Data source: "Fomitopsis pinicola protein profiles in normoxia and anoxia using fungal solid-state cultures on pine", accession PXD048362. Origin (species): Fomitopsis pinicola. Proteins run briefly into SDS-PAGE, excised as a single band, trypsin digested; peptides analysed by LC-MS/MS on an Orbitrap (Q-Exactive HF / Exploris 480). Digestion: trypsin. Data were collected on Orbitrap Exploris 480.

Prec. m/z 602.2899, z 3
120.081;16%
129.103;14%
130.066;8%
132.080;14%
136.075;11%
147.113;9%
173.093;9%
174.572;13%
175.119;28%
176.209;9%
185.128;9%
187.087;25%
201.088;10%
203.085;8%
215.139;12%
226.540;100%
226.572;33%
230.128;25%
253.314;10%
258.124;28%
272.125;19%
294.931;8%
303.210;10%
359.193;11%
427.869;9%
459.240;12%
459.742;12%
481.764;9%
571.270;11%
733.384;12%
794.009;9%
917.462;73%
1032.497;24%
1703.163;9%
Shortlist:
1) AWAEAMLDPSVSDEKR, probability 90%
Modified residues: none
Chemical formula: C77H121N21O27S
Precursor error: +1.0 ppm
Cleavages seen: 6 of 15
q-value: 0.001
Precursor neutral mass: 1803.848 Da
Fragment ions: 175.119 (y1), 303.210 (y2), 733.384 (y6), 917.462 (y8), 459.240 (y8^2), 1032.497 (y9), 258.124 (b2), 230.128 (a2), 272.125 (int(AEA)), 459.742 (y8^2 iso1)